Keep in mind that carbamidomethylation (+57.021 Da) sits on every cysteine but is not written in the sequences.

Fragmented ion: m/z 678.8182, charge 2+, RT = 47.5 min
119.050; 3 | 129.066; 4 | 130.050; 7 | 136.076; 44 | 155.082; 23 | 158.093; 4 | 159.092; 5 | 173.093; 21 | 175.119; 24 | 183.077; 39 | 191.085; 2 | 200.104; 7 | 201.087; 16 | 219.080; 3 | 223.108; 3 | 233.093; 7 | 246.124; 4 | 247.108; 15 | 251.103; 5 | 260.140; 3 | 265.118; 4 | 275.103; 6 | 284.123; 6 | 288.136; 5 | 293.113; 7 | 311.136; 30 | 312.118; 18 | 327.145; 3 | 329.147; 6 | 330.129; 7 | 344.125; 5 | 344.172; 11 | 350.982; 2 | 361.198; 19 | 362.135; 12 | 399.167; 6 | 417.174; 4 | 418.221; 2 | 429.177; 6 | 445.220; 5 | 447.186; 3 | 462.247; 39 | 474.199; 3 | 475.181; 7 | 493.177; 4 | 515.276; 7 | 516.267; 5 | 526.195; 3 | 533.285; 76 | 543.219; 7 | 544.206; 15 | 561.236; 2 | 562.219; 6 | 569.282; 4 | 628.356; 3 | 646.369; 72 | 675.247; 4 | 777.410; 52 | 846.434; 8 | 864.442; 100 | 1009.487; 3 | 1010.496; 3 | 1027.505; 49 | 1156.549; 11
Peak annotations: 175.12 y1 +R; 361.20 y2 +W; 462.25 y3 +T; 533.29 y4 +A; 646.37 y5 +L; 777.41 y6 +M; 864.44 y7 +S; 1027.51 y8 +Y; 1156.55 y9 +Q(+0.98); 201.09 b2 +EA; 330.13 b3 +Q(+0.98); 158.09 y1-NH3; 344.17 y2-NH3; 445.22 y3-NH3; 515.28 y4-H2O; 628.36 y5-H2O; 846.43 y7-H2O; 1009.49 y8-H2O; 183.08 b2-H2O; 312.12 b3-H2O; 475.18 b4-H2O; 562.22 b5-H2O; 173.09 a2; 191.09 internal SM-CO; 219.08 internal SM; 223.11 internal YS-CO; 233.09 internal YS-H2O; 251.10 internal YS; 260.14 internal TW-CO; 265.12 internal Q(+0.98)Y-CO; 288.14 internal TW; 293.11 internal Q(+0.98)Y; 136.08 imm. Y; 159.09 imm. W; 1010.50 y8-H2O M+1
Likeliest peptide: EAQ(+0.98)YSMLATWR, probability 0.95
Mods: deamidation on Q3; Formula: C60H89N15O19S; Theoretical neutral mass: 1355.6180 Da; Precursor mass error: +2.8 ppm; Matched intensity: 77%; Cleavages seen: 9 of 10; Protein: Tumor necrosis factor receptor superfamily member 1A (TNFRSF1A, P19438); Protein positions: 398-408; Species: Homo sapiens; Residues the ladder does not order: E1-A2

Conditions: The sample originates from Homo sapiens. Proteins were cut into peptides with trypsin. Fragmentation type: HCD.